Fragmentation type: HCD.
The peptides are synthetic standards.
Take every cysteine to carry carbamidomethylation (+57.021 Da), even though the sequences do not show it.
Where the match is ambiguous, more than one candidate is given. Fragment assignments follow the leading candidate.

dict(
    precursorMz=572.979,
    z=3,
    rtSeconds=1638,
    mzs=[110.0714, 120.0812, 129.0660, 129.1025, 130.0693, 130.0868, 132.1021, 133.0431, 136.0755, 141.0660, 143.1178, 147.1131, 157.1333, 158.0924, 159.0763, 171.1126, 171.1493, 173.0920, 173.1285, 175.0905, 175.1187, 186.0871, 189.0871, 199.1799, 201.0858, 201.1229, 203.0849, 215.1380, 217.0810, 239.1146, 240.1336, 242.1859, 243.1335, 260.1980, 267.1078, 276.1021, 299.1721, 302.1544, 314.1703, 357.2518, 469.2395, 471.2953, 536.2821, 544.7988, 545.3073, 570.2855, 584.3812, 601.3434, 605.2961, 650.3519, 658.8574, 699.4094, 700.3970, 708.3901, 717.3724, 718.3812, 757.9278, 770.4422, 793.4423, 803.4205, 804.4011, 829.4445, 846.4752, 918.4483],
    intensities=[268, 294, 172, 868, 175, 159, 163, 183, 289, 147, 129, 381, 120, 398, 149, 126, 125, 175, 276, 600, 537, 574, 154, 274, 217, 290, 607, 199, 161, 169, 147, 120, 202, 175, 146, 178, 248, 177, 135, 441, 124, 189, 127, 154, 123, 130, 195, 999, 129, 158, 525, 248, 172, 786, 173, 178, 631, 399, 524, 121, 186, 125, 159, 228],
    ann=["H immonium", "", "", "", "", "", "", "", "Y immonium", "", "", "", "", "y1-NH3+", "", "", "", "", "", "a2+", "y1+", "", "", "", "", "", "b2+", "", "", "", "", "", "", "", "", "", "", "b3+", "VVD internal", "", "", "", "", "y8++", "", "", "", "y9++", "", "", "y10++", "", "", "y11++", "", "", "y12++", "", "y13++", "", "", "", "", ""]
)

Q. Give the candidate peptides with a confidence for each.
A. MAVVDIYHSRLKER [confident]

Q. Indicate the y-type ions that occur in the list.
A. y1, y8, y9, y10, y11, y12 and y13.

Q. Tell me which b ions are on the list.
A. b2 and b3.

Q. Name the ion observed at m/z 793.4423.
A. mz=793.4423; ion=y13++; description=the last 13 residues (AVVDIYHSRLKER), charge 2+